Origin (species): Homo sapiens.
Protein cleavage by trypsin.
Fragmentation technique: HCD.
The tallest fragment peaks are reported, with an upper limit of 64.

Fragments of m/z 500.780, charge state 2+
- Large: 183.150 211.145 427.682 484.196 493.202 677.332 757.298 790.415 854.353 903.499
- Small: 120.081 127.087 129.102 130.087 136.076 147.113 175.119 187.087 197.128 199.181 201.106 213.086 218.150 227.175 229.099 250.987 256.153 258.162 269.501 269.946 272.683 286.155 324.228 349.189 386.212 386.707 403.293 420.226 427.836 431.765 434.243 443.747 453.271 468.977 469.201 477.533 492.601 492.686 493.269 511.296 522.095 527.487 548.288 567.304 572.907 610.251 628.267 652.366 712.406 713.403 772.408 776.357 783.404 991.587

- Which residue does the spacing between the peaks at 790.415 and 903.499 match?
  Here the gap is 113.084, a match for leucine or isoleucine (L/I) with its residue mass of 113.084.

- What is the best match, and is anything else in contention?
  {"PLIQ(+0.98)QAMAK": 0.99}

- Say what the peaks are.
  129.10	y1-H2O
130.09	y1-NH3
147.11	y1
183.15	a2
199.18	internal LI-CO
211.15	b2
218.15	y2
227.18	internal LI
324.23	b3
349.19	y3
420.23	y4
453.27	b4
548.29	y5
652.37	b6
677.33	y6
783.40	b7
790.42	y7
903.50	y8